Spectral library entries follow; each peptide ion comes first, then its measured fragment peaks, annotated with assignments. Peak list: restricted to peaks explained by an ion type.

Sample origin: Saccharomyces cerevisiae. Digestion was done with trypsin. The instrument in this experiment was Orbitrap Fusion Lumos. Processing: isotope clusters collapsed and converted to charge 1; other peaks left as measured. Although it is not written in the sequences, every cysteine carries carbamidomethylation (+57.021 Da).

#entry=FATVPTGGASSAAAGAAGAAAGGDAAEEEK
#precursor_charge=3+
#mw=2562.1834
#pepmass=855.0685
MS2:
(200.103, 0.15) <internal-AAG>
(219.113, 0.13) <b2>
(271.140, 0.09) <internal-AAAG>
(302.150, 0.36) <b3-18>
(320.161, 0.24) <b3>
(391.234, 0.08) <a4>
(401.219, 0.34) <b4-18>
(405.200, 0.08) <y3>
(419.229, 0.17) <b4>
(534.241, 0.12) <y4>
(605.277, 0.08) <y5>
(676.315, 0.21) <y6>
(848.365, 0.32) <y8>
(905.385, 1.00) <y9>
(976.421, 0.21) <y10>
(1118.551, 0.18) <b13>
(1175.520, 0.50) <y13>
(1246.607, 0.37) <b15>
(1317.640, 0.25) <b16>
(1445.709, 0.10) <b18>
//
P(correct): 0.99

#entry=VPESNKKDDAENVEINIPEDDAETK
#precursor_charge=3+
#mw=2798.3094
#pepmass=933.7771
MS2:
(186.124, 0.04) <internal-NV-28>
(197.128, 0.04) <b2>
(199.108, 0.03) <internal-PE-28>
(214.119, 0.02) <internal-NV>
(227.103, 0.06) <internal-PE>
(228.134, 0.03) <internal-IN>
(248.160, 0.05) <y2>
(342.130, 0.04) <internal-PED>
(357.178, 0.02) <internal-EIN>
(448.240, 0.06) <y4>
(457.157, 0.07) <internal-PEDD>
(528.194, 0.03) <internal-PEDDA>
(563.268, 0.07) <y5>
(657.237, 0.10) <internal-PEDDAE>
(678.295, 0.07) <y6>
(807.339, 0.03) <y7>
(886.381, 0.08) <y8-18>
(904.391, 1.00) <y8>
(1013.490, 0.03) <b9>
(1017.474, 0.12) <y9>
(1114.500, 0.10) <y10-17>
(1131.518, 0.22) <y10>
(1213.567, 0.09) <b11>
(1244.601, 0.13) <y11>
(1299.618, 0.04) <a12>
(1310.592, 0.09) <b12-17>
(1327.615, 0.21) <b12>
(1355.634, 0.03) <y12-18>
(1373.645, 0.10) <y12>
(1398.689, 0.08) <a13>
(1409.659, 0.03) <b13-17>
(1426.682, 0.15) <b13>
(1537.715, 0.05) <b14-18>
(1555.726, 0.21) <b14>
(1569.740, 0.04) <y14-17>
(1668.807, 0.06) <b15>
(1782.853, 0.13) <b16>
(1895.936, 0.04) <b17>
//
P(correct): 0.99

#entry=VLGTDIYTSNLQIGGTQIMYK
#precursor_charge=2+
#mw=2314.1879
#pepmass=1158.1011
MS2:
(185.165, 0.21) <a2>
(213.160, 0.18) <b2>
(242.150, 0.04) <internal-LQ>
(256.093, 0.08) <internal-GTD-18>
(270.181, 0.08) <b3>
(274.103, 0.09) <internal-GTD>
(310.176, 0.19) <y2>
(387.188, 0.32) <internal-LGTD>
(441.217, 0.32) <y3>
(458.261, 0.05) <a5>
(468.245, 0.16) <b5-18>
(486.256, 0.28) <b5>
(554.305, 0.15) <y4>
(571.345, 0.13) <a6>
(581.329, 0.08) <b6-18>
(599.340, 0.05) <b6>
(682.360, 0.13) <y5>
(744.392, 0.05) <b7-18>
(783.407, 0.10) <y6>
(840.429, 0.19) <y7>
(845.439, 0.04) <b8-18>
(897.451, 1.00) <y8>
(1010.534, 0.62) <y9>
(1046.517, 0.04) <b10-18>
(1064.527, 0.04) <b10>
(1120.580, 0.05) <y10-18>
(1121.571, 0.25) <y10-17>
(1138.594, 0.31) <y10>
(1177.612, 0.08) <b11>
(1251.677, 0.28) <y11>
(1305.667, 0.05) <b12>
(1348.697, 0.05) <y12-17>
(1365.721, 0.26) <y12>
(1435.731, 0.06) <y13-17>
(1452.754, 0.50) <y13>
(1535.784, 0.09) <y14-18>
(1553.802, 0.69) <y14>
(1699.844, 0.10) <y15-17>
(1716.867, 0.63) <y15>
(1829.957, 0.10) <y16>
(1944.978, 0.05) <y17>
//
P(correct): 0.99

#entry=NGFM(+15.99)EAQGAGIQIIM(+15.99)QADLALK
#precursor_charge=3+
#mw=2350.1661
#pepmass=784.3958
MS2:
(214.156, 0.08) <internal-IQ-28>
(242.150, 0.15) <internal-IQ>
(260.197, 0.22) <y2>
(299.172, 0.16) <internal-GIQ>
(300.156, 0.11) <internal-ADL>
(319.140, 0.11) <b3>
(331.235, 0.14) <y3>
(444.320, 0.13) <y4>
(453.244, 0.15) <y8^2+>
(621.348, 0.11) <y11-18^2+>
(630.383, 0.20) <y6>
(666.257, 0.11) <b6>
(758.442, 0.23) <y7>
(777.289, 0.12) <b7-17>
(794.319, 0.15) <b7>
(841.482, 0.27) <y8-64>
(904.361, 0.09) <b9-18>
(905.480, 0.81) <y8>
(922.374, 0.18) <b9>
(954.565, 0.47) <y9-64>
(961.385, 0.12) <b10-18>
(962.366, 0.15) <b10-17>
(979.395, 0.72) <b10>
(1018.561, 1.00) <y9>
(1067.653, 0.16) <y10-64>
(1092.478, 0.14) <b11>
(1131.645, 0.41) <y10>
(1220.546, 0.18) <b12>
(1242.667, 0.22) <y11-17>
(1259.704, 0.15) <y11>
//
P(correct): 0.99